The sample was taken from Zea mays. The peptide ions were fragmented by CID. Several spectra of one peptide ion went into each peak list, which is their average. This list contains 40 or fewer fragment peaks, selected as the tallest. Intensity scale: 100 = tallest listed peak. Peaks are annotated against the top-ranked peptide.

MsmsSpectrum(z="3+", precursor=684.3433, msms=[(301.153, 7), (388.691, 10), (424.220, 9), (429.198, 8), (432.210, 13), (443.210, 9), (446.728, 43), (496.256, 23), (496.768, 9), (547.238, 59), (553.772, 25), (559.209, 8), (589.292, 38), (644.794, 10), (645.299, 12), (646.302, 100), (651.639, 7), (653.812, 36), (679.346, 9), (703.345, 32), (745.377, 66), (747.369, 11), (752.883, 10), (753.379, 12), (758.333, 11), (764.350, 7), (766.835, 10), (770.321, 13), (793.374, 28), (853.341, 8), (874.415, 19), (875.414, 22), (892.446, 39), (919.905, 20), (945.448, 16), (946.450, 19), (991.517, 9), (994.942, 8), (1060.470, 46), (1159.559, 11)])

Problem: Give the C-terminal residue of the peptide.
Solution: Arginine (R).

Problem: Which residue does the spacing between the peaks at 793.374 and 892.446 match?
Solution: Taking the difference yields 99.072, in agreement with valine (V), residue mass 99.068.

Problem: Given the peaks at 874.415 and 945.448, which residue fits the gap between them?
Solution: The spacing of 71.033 matches alanine (A), whose residue mass is 71.037.

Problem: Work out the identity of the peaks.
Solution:
y4 432.210
y5 +D 547.238
y6 +V 646.302
y7 +V 745.377
y8 +E 874.415
y9 +A 945.448
y10 +D 1060.470
y11 +V 1159.559
b7 679.346
b8 +N 793.374
b9 +V 892.446
b9²⁺ 446.728
b10 +V 991.517
b10²⁺ 496.256
b11²⁺ +D 553.772
b12²⁺ +A 589.292
b13²⁺ +E 653.812
b14²⁺ +V 703.345
b15²⁺ +V 752.883
y8-NH3²⁺ 429.198
b9-NH3 875.414
b13-H2O²⁺ 644.794
b13-NH3²⁺ 645.299
EVVD internal 443.210
b15²⁺ isotope 753.379
y9 isotope 946.450

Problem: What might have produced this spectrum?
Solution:
#1 KHGLGADNVVDAEVVDAEGR (confidence 0.99)